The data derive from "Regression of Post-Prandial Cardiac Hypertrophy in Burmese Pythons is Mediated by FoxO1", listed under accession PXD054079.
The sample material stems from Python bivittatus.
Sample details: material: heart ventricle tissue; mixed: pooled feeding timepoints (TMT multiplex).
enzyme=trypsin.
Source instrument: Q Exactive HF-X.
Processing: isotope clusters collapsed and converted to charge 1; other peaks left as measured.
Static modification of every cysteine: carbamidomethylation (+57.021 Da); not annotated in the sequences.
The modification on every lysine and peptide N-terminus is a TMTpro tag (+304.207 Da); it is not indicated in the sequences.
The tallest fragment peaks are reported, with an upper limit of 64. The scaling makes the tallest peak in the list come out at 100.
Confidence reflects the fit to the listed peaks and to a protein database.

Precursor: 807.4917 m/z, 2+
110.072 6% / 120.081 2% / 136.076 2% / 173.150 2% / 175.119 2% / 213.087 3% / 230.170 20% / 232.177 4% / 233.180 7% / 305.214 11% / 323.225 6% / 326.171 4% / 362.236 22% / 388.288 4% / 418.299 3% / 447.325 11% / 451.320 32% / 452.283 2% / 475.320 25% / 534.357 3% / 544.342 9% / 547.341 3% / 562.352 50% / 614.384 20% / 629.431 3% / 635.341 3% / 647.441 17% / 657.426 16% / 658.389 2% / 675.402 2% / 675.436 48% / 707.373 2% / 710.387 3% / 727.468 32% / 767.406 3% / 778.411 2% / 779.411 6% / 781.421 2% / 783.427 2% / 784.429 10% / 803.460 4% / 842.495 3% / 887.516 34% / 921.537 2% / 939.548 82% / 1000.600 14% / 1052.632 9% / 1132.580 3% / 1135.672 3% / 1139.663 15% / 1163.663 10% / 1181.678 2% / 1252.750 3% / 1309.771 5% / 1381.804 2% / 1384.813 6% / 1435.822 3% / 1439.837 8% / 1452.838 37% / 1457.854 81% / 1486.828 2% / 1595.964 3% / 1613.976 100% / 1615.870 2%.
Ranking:
1. GISLPDLYK [confident, 99%]
Modified residues: only the fixed ones
Precursor mass error: +0.2 ppm
Bond coverage: 8 of 8
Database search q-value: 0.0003
From protein: Carnitine O-palmitoyltransferase 2, mitochondrial (CPT2, A0A9F2N695)
Position in protein: 572-580
Order taken from the database: none
Interpreted peaks:
1613.98: parent
939.55: y5
562.35: b3
675.44: b4
887.52: b6
451.32: y1
727.47: y3
475.32: b2
362.24: b1
614.38: y2
647.44: a4
657.43: b4-H2O
1139.66: y7
1000.60: b7
305.21: intact tag
447.33: a2
1163.66: b8
1052.63: y6
544.34: b3-H2O
326.17: internal-LPD
842.50: y4
213.09: internal-PD
1252.75: y8
534.36: a3
1135.67: a8
136.08: imm Y
921.54: y5-H2O